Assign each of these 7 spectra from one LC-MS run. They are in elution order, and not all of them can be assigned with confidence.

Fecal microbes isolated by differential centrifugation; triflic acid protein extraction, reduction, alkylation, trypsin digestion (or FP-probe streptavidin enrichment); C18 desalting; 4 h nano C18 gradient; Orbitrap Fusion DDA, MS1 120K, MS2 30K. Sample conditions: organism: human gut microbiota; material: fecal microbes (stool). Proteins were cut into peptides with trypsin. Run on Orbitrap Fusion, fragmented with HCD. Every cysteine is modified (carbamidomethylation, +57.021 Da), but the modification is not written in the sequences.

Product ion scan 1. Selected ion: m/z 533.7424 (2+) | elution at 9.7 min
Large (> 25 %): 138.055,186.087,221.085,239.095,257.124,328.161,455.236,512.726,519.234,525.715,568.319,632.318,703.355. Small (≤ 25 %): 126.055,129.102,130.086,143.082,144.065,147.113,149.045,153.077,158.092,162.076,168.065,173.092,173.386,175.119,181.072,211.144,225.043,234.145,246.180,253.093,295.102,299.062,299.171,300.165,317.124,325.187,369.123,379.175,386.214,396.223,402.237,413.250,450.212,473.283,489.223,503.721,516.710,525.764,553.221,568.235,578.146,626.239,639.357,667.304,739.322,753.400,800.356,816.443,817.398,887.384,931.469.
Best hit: AANALCAGM[Dioxidation]R, 0.40
Identified fragments: 143.082 b2+, 158.092 y1-NH3+, 175.119 y1+, 257.124 b3+, 300.165 a4+, 328.161 b4+, 626.239 y5+, 739.322 y6+

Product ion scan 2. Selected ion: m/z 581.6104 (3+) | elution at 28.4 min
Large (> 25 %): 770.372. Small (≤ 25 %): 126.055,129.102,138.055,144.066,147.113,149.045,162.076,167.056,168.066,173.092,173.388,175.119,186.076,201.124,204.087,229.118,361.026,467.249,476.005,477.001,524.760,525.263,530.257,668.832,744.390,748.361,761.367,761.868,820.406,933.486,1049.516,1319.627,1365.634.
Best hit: unidentified

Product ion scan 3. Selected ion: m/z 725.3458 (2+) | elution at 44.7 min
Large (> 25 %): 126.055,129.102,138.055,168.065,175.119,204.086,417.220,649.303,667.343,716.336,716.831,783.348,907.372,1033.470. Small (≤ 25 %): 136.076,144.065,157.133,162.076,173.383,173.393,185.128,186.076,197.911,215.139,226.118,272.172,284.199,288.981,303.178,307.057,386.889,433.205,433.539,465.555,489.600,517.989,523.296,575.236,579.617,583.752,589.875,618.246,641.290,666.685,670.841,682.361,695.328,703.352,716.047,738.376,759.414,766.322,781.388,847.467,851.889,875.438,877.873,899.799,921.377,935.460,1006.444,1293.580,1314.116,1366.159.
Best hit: ALVFVDNHDNQR with a sodium ion in place of a proton (+21.982 Da); the site is not settled, 0.90
Identified fragments: 157.133 a2+, 175.119 y1+, 185.128 b2+, 284.199 b3+, 303.178 y2+, 417.220 y3+, 575.236 y9-NH3++, 583.752 y9++, 667.343 b6+, 716.336 precursor-H2O++, 716.831 precursor-NH3++, 766.322 y6-NH3+, 781.388 b7+, 783.348 y6+, 1033.470 b9+

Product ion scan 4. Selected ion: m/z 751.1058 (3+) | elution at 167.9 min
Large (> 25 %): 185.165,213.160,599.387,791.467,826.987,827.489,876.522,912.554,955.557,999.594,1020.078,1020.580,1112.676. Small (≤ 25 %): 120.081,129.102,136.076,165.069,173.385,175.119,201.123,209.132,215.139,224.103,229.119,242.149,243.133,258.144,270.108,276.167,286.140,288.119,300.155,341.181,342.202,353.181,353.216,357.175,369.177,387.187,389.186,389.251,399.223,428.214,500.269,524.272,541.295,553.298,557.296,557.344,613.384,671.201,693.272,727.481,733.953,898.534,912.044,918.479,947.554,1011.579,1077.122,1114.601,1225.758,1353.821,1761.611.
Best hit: no confident match

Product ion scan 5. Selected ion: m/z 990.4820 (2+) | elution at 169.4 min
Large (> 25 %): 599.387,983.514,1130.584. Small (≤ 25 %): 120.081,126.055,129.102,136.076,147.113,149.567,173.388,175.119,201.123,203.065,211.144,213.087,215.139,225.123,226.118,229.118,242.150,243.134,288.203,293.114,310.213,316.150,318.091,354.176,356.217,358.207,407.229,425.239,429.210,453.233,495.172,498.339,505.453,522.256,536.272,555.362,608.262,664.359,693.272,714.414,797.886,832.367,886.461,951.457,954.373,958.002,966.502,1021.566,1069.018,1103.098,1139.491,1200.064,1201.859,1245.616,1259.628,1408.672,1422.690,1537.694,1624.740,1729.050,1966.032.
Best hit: DLLTEYDFPGDDTPIVR[Methyl], 0.55
Identified fragments: 120.081 immonium F, 136.076 immonium Y, 201.123 a2+, 211.144 internal-PI, 215.139 internal-LT, 229.118 b2+, 288.203 y2+, 293.114 internal-EY, 310.213 internal-PIV, 425.239 b4-H2O+, 498.339 y4+, 599.387 y5+, 714.414 y6+, 832.367 b7-H2O+, 886.461 y8+, 983.514 y9+, 1130.584 y10+, 1245.616 y11+, 1408.672 y12+

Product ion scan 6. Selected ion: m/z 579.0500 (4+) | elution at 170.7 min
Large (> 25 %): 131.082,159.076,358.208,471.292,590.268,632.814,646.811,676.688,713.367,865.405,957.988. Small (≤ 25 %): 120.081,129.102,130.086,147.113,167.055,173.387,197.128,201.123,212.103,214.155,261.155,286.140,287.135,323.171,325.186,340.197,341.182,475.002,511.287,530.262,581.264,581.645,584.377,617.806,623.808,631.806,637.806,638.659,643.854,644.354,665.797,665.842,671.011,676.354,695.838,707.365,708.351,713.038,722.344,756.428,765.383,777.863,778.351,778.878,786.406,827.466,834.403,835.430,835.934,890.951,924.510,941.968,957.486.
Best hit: no reliable match

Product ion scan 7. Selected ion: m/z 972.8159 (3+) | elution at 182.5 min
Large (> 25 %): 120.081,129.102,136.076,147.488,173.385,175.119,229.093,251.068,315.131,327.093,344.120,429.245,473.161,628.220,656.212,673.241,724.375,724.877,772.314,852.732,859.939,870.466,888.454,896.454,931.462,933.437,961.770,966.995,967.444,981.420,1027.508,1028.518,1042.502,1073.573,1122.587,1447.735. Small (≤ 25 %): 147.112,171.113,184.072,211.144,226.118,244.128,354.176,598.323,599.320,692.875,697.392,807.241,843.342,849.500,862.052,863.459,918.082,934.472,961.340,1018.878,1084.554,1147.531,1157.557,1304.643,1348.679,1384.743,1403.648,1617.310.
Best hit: NNDEAEVVLAAAGDVPTQEIM[Oxidation]AASDKLK picked at isotope +1, 0.70; NNDEAEVVLAAAGDVP[Oxidation]TQEIMAASDKLK picked at isotope +1, 0.15
These differ only in where the modification sits.
Identified fragments for the leading candidate: 129.102 y1-H2O+, 147.112 y1+, 229.093 b2+, 315.131 internal-AAGD, 327.093 b3-NH3+, 344.120 b3+, 473.161 b4+, 656.212 b6-NH3+, 673.241 b6+, 724.375 y13++, 724.877 y13++ isotope, 772.314 b7+, 859.939 y16++, 896.454 y26+++, 967.444 b9-NH3+, 1447.735 y13+